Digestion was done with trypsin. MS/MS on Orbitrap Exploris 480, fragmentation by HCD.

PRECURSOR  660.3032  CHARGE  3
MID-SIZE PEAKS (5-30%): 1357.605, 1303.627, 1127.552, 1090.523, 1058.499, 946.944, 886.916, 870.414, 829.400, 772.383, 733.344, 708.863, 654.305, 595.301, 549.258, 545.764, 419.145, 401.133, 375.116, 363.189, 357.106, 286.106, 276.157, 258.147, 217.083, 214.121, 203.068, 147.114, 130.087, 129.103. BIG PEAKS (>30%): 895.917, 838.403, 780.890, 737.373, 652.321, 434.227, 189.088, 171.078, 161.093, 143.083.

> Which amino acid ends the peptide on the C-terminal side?
It is lysine (K).

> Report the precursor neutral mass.
That works out to 1977.888 Da: (m/z − 1.00728) × 3.

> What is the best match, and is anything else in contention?
1) STDDSGINVSRNPSDASEK - high, 99%

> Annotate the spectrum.
129.103 = y(1)-H2O; 130.087 = y(1)-NH3; 147.114 = y(1); 161.093 = a(2); 171.078 = b(2)-H2O; 189.088 = b(2); 203.068 = internal-DS; 214.121 = internal-NV; 217.083 = internal-TD; 258.147 = y(2)-H2O; 276.157 = y(2); 286.106 = b(3)-H2O; 363.189 = y(3); 375.116 = internal-DDSG; 401.133 = b(4)-H2O; 419.145 = b(4); 434.227 = y(4); 545.764 = y(10) 2+; 549.258 = y(5); 595.301 = y(11) 2+; 652.321 = y(12) 2+; 654.305 = parent-H2O 3+; 708.863 = y(13) 2+; 733.344 = y(7); 737.373 = y(14) 2+; 772.383 = y(15)-NH3 2+; 780.890 = y(15) 2+; 829.400 = y(16)-H2O 2+; 838.403 = y(16) 2+; 886.916 = y(17)-H2O 2+; 895.917 = y(17) 2+; 1090.523 = y(10); 1303.627 = y(12)